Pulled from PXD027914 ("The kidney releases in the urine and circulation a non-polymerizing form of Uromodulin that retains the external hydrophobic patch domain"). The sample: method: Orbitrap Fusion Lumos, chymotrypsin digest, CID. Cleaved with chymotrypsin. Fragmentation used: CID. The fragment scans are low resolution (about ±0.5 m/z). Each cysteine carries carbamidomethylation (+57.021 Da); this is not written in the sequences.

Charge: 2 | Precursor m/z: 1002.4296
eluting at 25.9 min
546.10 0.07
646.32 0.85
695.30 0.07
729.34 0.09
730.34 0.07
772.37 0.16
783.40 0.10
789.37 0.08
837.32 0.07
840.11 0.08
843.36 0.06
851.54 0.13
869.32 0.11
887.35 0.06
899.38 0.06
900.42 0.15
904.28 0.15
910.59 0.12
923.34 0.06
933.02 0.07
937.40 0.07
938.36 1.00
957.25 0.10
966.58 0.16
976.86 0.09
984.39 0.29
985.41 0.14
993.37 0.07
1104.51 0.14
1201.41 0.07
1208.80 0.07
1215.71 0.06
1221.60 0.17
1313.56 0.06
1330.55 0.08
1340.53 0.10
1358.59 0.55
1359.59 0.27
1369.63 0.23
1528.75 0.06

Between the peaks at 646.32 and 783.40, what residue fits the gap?
Gap: 137.08 | Match: histidine (H) | Residue mass: 137.06

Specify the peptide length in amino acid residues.
Residues: 18.

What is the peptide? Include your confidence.
ASCGCVHQGTYHPPGQTF, near certain, 99%

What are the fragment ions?
| m/z | ion |
|---|---|
| 646.32 | y6 |
| 783.40 | y7 |
| 1104.51 | y10 |
| 1369.63 | y12 |
| 843.36 | y15 2+ |
| 923.34 | y16 2+ |
| 772.37 | b7 |
| 900.42 | b8 |
| 957.25 | b9 |
| 1221.60 | b11 |
| 1358.59 | b12 |
| 869.32 | b16 2+ |
| 1215.71 | y11-NH3 |
| 1340.53 | b12-H2O |
| 1330.55 | a12 |
| 993.37 | parent-H2O 2+ |
| 1359.59 | b12 isotope |

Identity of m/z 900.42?
The peak at m/z 900.42 belongs to b8, i.e. the first 8 residues (ASCGCVHQ), charge 1+.

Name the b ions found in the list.
b7, b8, b9, b11, b12 and b16.

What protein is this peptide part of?
IgGFc-binding protein (FCGBP, Q9Y6R7), residues 1187 to 1204.